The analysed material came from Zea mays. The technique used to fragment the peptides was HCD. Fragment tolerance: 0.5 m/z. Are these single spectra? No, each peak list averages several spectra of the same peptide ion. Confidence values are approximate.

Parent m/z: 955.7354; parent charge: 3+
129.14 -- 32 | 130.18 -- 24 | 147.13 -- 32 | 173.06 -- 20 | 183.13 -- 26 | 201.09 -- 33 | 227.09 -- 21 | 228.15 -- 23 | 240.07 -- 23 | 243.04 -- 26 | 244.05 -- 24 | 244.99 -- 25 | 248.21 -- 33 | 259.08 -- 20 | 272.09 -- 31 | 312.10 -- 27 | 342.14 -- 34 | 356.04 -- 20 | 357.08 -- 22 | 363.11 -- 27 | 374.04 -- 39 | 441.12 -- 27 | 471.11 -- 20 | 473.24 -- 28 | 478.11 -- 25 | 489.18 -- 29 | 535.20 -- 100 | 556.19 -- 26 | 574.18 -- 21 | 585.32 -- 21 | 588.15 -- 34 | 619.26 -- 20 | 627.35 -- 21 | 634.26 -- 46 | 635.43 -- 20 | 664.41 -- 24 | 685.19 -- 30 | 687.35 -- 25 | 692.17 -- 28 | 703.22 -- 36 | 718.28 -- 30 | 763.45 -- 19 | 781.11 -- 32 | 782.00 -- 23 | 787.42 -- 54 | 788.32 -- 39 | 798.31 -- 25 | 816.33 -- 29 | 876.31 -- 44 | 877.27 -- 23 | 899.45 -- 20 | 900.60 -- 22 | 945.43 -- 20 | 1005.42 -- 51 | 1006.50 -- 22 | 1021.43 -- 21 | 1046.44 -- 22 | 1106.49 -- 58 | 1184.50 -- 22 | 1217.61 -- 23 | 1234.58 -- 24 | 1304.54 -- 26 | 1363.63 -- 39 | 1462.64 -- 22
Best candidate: EAEEDEIDDEEVVEQTENQVGDDTK
How sure: very strong
PTMs: none; Molecular formula: C114H177N29O57; Matched intensity: 54%; Bond coverage: 18 of 24; Residues the ladder does not order: E1-A2, E3-D5, N18-Q19
Peaks accounted for: 535.20 -> y5 | 1106.49 -> y10 | 1005.42 -> y9 | 634.26 -> y6 | 876.31 -> y8 | 1363.63 -> y12 | 703.22 -> b6 | 248.21 -> y2 | 201.09 -> b2 | 129.14 -> y1-H2O | 147.13 -> y1 | 781.11 -> y14(2+) | 685.19 -> b6-H2O | 816.33 -> b7 | 441.12 -> b4-H2O | 363.11 -> y3 | 312.10 -> b3-H2O | 556.19 -> b5-H2O | 1304.54 -> b11 | 183.13 -> b2-H2O | 798.31 -> b7-H2O | 478.11 -> y4 | 1234.58 -> y11 | 1217.61 -> y11-NH3 | 877.27 -> y8+i | 1006.50 -> y9+i | 1462.64 -> y13 | 1046.44 -> b9 | 574.18 -> b5 | 635.43 -> y6+i | 173.06 -> a2